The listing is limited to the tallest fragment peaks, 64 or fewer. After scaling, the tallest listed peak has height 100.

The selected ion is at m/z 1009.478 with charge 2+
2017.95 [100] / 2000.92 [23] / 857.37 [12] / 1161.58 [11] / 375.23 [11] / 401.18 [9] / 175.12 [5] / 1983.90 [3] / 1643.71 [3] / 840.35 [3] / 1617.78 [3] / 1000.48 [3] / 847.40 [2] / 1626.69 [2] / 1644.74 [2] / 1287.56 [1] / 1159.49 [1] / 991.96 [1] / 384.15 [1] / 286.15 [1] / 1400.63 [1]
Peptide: REDNLNDSSQQLQDSLR [99%]
PTMs: none | Formula: C79H132N28O34 | Intensity explained: 84% | Backbone bonds with an ion: 8 of 16 | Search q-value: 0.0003 | Precursor neutral mass: 2016.941 Da
Ions assigned:
2017.95 [100] (parent) / 2000.92 [23] (unknown) / 857.37 [12] (b7) / 1161.58 [11] (y10) / 375.23 [11] (y3) / 401.18 [9] (b3) / 175.12 [5] (y1) / 1983.90 [3] (unknown) / 1643.71 [3] (b14) / 840.35 [3] (b7-NH3) / 1617.78 [3] (y14) / 1000.48 [3] (parent-H2O²⁺) / 847.40 [2] (unknown) / 1626.69 [2] (b14-NH3) / 1644.74 [2] (unknown) / 1287.56 [1] (b11) / 1159.49 [1] (b10) / 991.96 [1] (unknown) / 384.15 [1] (b3-NH3) / 286.15 [1] (b2) / 1400.63 [1] (b12)

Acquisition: The protease here was trypsin. Tandem mass spectra were obtained on Orbitrap Fusion Lumos.